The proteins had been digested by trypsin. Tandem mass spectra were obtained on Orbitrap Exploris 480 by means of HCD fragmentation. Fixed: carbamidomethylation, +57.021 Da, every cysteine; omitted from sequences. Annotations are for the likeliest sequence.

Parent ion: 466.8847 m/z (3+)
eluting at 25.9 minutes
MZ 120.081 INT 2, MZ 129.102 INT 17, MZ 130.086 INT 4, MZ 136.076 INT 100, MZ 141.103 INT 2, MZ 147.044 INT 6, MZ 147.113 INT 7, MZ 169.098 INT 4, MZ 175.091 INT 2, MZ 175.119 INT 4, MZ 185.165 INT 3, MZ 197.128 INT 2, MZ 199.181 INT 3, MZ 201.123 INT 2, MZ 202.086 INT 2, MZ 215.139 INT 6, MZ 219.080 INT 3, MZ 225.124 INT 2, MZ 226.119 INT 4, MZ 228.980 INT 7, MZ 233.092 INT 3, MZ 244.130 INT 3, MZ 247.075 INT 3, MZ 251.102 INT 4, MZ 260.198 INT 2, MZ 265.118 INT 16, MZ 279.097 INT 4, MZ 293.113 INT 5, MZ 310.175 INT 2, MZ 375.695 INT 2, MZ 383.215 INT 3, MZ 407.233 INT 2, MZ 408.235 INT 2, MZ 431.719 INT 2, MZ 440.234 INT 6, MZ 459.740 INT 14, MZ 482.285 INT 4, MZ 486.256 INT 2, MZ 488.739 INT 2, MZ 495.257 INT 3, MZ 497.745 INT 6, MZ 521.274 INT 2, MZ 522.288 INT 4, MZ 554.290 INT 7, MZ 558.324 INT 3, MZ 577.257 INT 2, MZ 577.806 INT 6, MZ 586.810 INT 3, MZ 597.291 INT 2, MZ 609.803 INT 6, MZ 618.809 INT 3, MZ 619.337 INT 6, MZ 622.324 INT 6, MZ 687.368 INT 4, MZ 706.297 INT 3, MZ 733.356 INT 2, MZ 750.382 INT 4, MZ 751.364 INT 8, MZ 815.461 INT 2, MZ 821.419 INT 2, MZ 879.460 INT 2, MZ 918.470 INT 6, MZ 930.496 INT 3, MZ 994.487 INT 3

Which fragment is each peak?
mz,ion
136.076,Y immonium
141.103,internal AP-28
169.098,internal AP
175.119,y1
219.080,internal DM-28
247.075,internal DM
251.102,a2
279.097,b2
310.175,y5(2+)
375.695,y6(2+)
383.215,y3
459.740,y8(2+)
482.285,y4
495.257,y9(2+)
619.337,y5
733.356,y6-17
750.382,y6
821.419,y7
918.470,y8

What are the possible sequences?
YDMAPAMHVAHR (0.99)

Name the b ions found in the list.
b2.

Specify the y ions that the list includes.
y1, y3, y4, y5, y6, y7, y8 and y9.

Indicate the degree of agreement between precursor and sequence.
theoretical_mz=466.8850; error=-0.7 ppm.